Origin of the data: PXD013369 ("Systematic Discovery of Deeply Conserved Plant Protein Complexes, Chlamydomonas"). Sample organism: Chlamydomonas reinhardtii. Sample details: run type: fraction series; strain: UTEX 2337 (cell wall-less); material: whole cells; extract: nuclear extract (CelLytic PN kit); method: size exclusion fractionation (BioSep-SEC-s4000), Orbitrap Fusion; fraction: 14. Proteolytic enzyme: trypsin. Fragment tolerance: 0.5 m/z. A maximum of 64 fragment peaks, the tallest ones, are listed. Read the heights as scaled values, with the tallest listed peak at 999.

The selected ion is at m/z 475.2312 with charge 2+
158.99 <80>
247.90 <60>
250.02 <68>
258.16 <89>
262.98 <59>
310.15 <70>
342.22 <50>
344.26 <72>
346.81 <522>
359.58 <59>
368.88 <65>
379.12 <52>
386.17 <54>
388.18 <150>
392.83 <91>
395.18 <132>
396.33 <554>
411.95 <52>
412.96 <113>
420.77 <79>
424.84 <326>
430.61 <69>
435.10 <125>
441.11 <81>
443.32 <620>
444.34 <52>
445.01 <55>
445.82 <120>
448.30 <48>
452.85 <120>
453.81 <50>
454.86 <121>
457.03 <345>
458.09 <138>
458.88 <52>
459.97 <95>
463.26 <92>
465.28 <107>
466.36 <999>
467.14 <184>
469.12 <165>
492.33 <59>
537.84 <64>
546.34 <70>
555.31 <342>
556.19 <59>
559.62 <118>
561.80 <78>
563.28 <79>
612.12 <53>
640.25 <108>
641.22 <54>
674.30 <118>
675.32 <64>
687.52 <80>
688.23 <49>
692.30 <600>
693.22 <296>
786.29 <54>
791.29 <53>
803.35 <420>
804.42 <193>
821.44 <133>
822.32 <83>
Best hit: TGVHNMYK, almost certain, 99%
Mods: none
Explained intensity: 53%
Protein match: 60S ribosomal protein L18a (CHLRE_01g047750v5, A8HN50)
Residues: 90-97
Neutral mass: 948.448 Da
Fragment ions:
158.99 <80> [b2]
247.90 <60> [unassigned]
250.02 <68> [unassigned]
258.16 <89> [b3]
262.98 <59> [unassigned]
310.15 <70> [y2]
342.22 <50> [unassigned]
344.26 <72> [unassigned]
346.81 <522> [y5²⁺]
359.58 <59> [unassigned]
368.88 <65> [unassigned]
379.12 <52> [unassigned]
386.17 <54> [unassigned]
388.18 <150> [unassigned]
392.83 <91> [unassigned]
395.18 <132> [b4]
396.33 <554> [y6²⁺]
411.95 <52> [unassigned]
412.96 <113> [unassigned]
420.77 <79> [unassigned]
424.84 <326> [y7²⁺]
430.61 <69> [unassigned]
435.10 <125> [unassigned]
441.11 <81> [y3]
443.32 <620> [unassigned]
444.34 <52> [unassigned]
445.01 <55> [unassigned]
445.82 <120> [unassigned]
448.30 <48> [unassigned]
452.85 <120> [unassigned]
453.81 <50> [unassigned]
454.86 <121> [unassigned]
457.03 <345> [unassigned]
458.09 <138> [unassigned]
458.88 <52> [unassigned]
459.97 <95> [unassigned]
463.26 <92> [unassigned]
465.28 <107> [unassigned]
466.36 <999> [prec-H2O²⁺]
467.14 <184> [unassigned]
469.12 <165> [unassigned]
492.33 <59> [unassigned]
537.84 <64> [unassigned]
546.34 <70> [unassigned]
555.31 <342> [y4]
556.19 <59> [y4 13C]
559.62 <118> [unassigned]
561.80 <78> [unassigned]
563.28 <79> [unassigned]
612.12 <53> [unassigned]
640.25 <108> [b6]
641.22 <54> [b6 13C]
674.30 <118> [y5-H2O]
675.32 <64> [unassigned]
687.52 <80> [unassigned]
688.23 <49> [unassigned]
692.30 <600> [y5]
693.22 <296> [y5 13C]
786.29 <54> [b7-NH3]
791.29 <53> [y6]
803.35 <420> [b7]
804.42 <193> [b7 13C]
821.44 <133> [unassigned]
822.32 <83> [unassigned]